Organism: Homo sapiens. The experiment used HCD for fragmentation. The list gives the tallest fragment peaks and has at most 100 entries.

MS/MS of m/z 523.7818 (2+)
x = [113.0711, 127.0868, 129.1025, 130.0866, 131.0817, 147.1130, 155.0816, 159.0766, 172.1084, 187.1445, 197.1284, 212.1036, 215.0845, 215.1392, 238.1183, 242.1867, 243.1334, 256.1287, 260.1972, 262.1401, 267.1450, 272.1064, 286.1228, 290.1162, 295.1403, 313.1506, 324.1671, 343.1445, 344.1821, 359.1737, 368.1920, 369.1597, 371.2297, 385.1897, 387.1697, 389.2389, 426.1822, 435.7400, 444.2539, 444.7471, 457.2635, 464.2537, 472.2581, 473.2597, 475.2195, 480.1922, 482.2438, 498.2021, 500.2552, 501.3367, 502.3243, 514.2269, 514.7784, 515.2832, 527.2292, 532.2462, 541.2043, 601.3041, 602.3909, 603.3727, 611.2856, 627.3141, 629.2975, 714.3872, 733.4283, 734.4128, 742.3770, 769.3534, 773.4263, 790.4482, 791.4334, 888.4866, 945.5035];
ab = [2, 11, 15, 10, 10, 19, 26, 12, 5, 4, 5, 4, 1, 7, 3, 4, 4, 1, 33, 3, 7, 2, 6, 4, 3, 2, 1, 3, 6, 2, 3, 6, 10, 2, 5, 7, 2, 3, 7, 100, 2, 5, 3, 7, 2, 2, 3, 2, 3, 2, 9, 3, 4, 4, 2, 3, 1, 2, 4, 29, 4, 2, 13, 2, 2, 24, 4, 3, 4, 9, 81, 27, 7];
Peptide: TGPGMTLQ[Deamidated]LK
Probability correct: 0.99
PTMs: deamidation on Q8
Chemical formula: C45H79N11O15S
Calculated monoisotopic mass: 1045.5478 Da
Share of listed intensity explained: 86%
Cleavages seen: 9 of 9
Protein's organism: Homo sapiens
Order not fixed by the main ion series: none
Peaks accounted for: 147.11 y1+, 260.20 y2+, 389.24 y3+, 502.32 y4+, 603.37 y5+, 734.41 y6+, 791.43 y7+, 888.49 y8+, 444.75 y8++, 945.50 y9+, 473.26 y9++, 159.08 b2+, 256.13 b3+, 313.15 b4+, 129.10 y1-H2O+, 130.09 y1-NH3+, 242.19 y2-H2O+, 371.23 y3-H2O+, 773.43 y7-H2O+, 435.74 y8-H2O++, 464.25 y9-H2O++, 238.12 b3-H2O+, 295.14 b4-H2O+, 426.18 b5-H2O+, 527.23 b6-H2O+, 769.35 b8-H2O+, 131.08 a2+, 514.78 precursor-H2O++, 127.09 int. GP-CO, 155.08 int. GP, 187.14 int. TL-CO, 197.13 int. TL-H2O, 212.10 int. GPG, 215.14 int. TL, 243.13 int. LQ[Deamidated], 272.11 int. GMT-H2O, 286.12 int. PGM, 290.12 int. GMT, 343.14 int. GPGM, 344.18 int. TLQ[Deamidated], 387.17 int. PGMT, 457.26 int. TLQ[Deamidated]L, 475.22 int. MTLQ[Deamidated], 500.26 int. PGMTL, 629.30 int. PGMTLQ[Deamidated], 515.28 precursor-H2O++ iso1